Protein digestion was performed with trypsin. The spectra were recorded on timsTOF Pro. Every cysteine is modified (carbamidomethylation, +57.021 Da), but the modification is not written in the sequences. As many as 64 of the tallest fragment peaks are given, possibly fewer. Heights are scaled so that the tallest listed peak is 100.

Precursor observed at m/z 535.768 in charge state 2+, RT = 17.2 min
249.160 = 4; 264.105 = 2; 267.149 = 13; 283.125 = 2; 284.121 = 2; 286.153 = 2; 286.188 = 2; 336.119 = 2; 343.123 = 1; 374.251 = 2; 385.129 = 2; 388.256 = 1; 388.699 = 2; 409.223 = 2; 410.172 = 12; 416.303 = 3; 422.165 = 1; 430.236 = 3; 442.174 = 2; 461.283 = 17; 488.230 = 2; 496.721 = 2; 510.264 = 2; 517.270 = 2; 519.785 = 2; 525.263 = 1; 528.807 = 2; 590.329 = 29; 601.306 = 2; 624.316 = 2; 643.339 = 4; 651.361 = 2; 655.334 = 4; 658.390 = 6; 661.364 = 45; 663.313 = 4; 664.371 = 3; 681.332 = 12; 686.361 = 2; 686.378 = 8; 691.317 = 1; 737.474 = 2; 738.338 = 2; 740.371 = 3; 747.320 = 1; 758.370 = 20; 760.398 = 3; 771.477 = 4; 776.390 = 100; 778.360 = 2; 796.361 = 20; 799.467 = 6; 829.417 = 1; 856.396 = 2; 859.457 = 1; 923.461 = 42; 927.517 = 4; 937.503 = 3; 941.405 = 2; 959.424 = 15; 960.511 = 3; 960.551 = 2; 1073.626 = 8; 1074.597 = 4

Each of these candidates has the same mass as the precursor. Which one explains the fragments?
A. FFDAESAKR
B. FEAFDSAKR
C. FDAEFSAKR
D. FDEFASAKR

Answer: A
Series b and y, matched ions: 8 for A, 3 for B, 3 for C and 3 for D.

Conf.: confident, 99%
What each peak is: 267.149 a(2); 286.188 y(2)-NH3; 374.251 y(3); 388.699 y(7)++; 410.172 b(3); 461.283 y(4); 590.329 y(5); 661.364 y(6); 776.390 y(7); 923.461 y(8)